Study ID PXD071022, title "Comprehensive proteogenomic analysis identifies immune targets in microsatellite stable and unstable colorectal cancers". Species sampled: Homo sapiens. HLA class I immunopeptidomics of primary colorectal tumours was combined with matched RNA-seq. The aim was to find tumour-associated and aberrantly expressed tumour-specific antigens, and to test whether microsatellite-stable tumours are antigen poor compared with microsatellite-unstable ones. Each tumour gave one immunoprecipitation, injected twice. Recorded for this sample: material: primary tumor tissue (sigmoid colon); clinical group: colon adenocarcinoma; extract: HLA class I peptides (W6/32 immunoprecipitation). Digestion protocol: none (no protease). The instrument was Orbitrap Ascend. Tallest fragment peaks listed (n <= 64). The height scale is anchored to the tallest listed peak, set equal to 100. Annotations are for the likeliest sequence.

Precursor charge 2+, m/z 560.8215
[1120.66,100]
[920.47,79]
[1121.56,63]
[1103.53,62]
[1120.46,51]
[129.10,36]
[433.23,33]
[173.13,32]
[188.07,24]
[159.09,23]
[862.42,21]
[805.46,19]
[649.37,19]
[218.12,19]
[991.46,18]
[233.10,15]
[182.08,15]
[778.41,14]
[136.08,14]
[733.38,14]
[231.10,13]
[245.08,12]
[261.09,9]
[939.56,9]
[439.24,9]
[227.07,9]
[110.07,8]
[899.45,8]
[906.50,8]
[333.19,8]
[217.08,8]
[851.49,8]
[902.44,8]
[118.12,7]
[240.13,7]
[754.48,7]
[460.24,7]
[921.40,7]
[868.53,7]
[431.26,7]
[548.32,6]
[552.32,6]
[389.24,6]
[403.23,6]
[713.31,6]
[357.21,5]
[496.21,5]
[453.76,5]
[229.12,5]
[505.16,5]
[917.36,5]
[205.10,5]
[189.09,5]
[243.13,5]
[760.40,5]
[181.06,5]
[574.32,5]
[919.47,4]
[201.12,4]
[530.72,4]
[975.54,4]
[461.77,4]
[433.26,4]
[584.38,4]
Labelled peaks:
ion	m/z
y(1)	182.08
b(3)	357.21
b(5)	584.38
b(7)	754.48
b(8)	868.53
b(9)	939.56
b(2)-18	240.13
b(8)-17	851.49
b(9)-17(2+)	461.77
immonium Y	136.08
Rank 1: KEVKVVANAY, probability 90%
Formula: C51H85N13O15
Calculated monoisotopic mass: 1119.6288 Da
Precursor error: -0.3 ppm
Matched intensity: 8%
Backbone bonds with an ion: 5 of 9
Measured neutral mass: 1119.628 Da
Order taken from the database: K1-V3, K4-V5, V6-A7
Probable second peptide in the scan: MEDETQKEL (2+), giving b(2) 261.09, y(3) 389.24, b(4) 505.16, y(7) 862.42, y(8) 991.46